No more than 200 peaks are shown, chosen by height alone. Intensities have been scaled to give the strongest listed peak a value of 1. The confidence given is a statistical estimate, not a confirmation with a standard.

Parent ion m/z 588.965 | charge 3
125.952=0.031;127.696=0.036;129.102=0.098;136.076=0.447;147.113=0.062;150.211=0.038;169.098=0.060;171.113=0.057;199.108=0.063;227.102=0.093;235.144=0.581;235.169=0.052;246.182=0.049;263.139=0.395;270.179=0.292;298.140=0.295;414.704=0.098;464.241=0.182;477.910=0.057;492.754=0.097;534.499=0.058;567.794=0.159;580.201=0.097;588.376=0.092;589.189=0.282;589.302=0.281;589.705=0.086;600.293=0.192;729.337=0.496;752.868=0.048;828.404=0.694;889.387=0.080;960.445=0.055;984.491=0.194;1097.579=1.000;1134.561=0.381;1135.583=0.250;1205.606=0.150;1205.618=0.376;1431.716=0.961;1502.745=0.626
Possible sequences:
1. VYAPEAPYKDQEQVK (99%)
Mods: none
Elemental formula: C80H121N19O26
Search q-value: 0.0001
Ion assignments:
147.113,y(1)
246.182,y(2)
567.794,y(9)^2
1205.618,y(10)
1431.716,y(12)
477.910,y(12)^3
1502.745,y(13)
263.139,b(2)
129.102,y(1)-H2O
729.337,y(6)-NH3
235.144,a(2)
169.098,AP internal
199.108,PE-CO internal
227.102,PE internal
298.140,APE internal
136.076,imm. Y

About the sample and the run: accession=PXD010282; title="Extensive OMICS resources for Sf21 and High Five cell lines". Species in the dataset: Spodoptera frugiperda and Trichoplusia ni. Conditions of this sample: strain: High Five; material: cells; extract: tryptic peptides, high pH reversed-phase prefractionated; method: MaxQuant Andromeda peak list, HCD FTMS. Proteins were proteolysed with trypsin. Charge deconvolution was applied to those fragments whose charge was readable.